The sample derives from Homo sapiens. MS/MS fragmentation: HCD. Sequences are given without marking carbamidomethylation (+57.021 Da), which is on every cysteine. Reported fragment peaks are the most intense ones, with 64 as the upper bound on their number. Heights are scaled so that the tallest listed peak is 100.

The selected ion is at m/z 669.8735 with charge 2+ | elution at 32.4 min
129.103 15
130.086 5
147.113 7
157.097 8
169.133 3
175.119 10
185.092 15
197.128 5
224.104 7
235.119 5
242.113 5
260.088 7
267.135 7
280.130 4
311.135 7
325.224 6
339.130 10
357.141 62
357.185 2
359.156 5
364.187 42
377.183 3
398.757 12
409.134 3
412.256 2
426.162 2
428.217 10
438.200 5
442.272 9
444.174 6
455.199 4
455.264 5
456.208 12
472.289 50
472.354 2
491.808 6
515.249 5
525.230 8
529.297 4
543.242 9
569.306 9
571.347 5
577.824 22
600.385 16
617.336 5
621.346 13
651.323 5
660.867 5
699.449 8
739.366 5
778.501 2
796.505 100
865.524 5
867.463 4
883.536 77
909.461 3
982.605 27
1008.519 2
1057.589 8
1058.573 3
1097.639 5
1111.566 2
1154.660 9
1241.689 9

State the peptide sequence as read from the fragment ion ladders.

Charge 2+ and m/z 669.8735 put the neutral mass of the precursor at 1337.732 Da.

For the y series, read from the C-terminus and start from water plus a proton (19.018):
y1 175.119: +156.101 = R
y? 472.289: +297.170 = a gap, not read here
y? 600.385: +128.096 = K
y? 699.449: +99.064 = V
y? 796.505: +97.056 = P
y? 883.536: +87.031 = S
y? 982.605: +99.069 = V
y? 1097.639: +115.034 = D
y? 1154.660: +57.021 = G
y? 1241.689: +87.029 = S
Gap from the last y ion to MH+: 97.05 = P

b series, N-terminal residue first, counted from a proton (1.007):
b2 185.092: +184.085 = possibly P + S (order not shown)
b3 242.113: +57.021 = G
b4 357.141: +115.028 = D
b5 456.208: +99.067 = V
b6 543.242: +87.034 = S
b8 739.366: +196.124 = possibly P + V (order not shown)
b9 867.463: +128.097 = K

These steps get as far as PSGDVSPVK{297.170}R, leaving the gaps open.

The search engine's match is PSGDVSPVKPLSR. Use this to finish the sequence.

PLS accounts for the 297.170 gap (calc. 297.169).
The peptide's calculated mass is 1337.730 Da.

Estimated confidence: confident, 99%
Fragment annotation: y7 at 796.505 | y8 at 883.536 | b4 at 357.141 | y4 at 472.289 | y9 at 982.605 | y11++ at 577.824 | y5 at 600.385 | b2 at 185.092 | y12++ at 621.346 | y7++ at 398.757 | b5 at 456.208 | a5 at 428.217 | b4-H2O at 339.130 | y1 at 175.119 | y11 at 1154.660 | y12 at 1241.689 | b6 at 543.242 | y8++ at 442.272 | y6 at 699.449 | a2 at 157.097 | b6-H2O at 525.230 | internal SGD at 260.088 | b3-H2O at 224.104 | internal PVK at 325.224 | y9++ at 491.808 | b3 at 242.113 | a6 at 515.249 | y8-H2O at 865.524 | precursor-H2O++ at 660.867 | y10 at 1097.639 | b5-H2O at 438.200 | y4-NH3 at 455.264 | internal PV at 197.128 | internal SGDV at 359.156 | b8 at 739.366 | b9 at 867.463 | internal PV-CO at 169.133 | y7-H2O at 778.501 | internal SPVK at 412.256